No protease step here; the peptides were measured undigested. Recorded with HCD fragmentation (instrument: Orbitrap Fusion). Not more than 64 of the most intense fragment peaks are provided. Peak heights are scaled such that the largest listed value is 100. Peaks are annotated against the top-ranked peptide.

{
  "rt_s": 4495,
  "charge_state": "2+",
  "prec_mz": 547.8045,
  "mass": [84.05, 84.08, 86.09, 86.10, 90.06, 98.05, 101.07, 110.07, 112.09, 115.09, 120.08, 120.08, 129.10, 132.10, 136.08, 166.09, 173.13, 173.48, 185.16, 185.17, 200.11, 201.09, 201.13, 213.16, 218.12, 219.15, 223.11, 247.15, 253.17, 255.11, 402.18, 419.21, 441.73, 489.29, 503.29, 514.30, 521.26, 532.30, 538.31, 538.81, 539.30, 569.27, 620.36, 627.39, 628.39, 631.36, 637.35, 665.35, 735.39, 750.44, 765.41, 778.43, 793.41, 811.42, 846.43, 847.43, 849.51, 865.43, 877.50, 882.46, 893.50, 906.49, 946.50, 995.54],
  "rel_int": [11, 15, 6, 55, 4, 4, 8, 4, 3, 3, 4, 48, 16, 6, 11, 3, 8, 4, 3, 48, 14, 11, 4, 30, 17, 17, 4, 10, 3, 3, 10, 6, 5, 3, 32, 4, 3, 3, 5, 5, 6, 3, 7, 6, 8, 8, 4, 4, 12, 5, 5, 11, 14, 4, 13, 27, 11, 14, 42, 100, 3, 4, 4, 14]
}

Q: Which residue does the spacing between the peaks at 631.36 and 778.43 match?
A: Delta = 147.07; match: phenylalanine (F) (residue mass 147.07).

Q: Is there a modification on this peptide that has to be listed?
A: No modifications to list.

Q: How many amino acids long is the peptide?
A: It contains 9 residues.

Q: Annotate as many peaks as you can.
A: y1 = 90.06, y2 = 218.12, y5 = 620.36, y6 = 735.39, y7 = 882.46, y7++ = 441.73, y8 = 995.54, b2 = 213.16, b5 = 631.36, b6 = 778.43, b7 = 877.50, b8++ = 503.29, y2-H2O = 200.11, y2-NH3 = 201.09, y7-NH3 = 865.43, a2 = 185.17, a6 = 750.44, a7 = 849.51, precursor-H2O++ = 538.81, precursor-NH3++ = 539.30, int(FV-CO) = 219.15, int(FV) = 247.15, int(FDR) = 419.21, int(LFDR) = 532.30, Q-NH3 immonium = 84.05, L/I immonium = 86.10, Q immonium = 101.07, R-NH3 immonium = 112.09, F immonium = 120.08

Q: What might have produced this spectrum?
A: VLFDRFVQA
Estimated probability: 0.99

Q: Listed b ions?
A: b2, b5, b6, b7 and b8.

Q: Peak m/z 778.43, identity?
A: Identity of m/z 778.43: b6 - the first 6 residues (VLFDRF), charge 1+.

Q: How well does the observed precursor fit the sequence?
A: The mass error is +2.2 ppm, as the calculated m/z is 547.8033.

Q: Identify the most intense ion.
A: The peak at m/z 882.46 comes from y7, that is, the last 7 residues (FDRFVQA), charge 1+.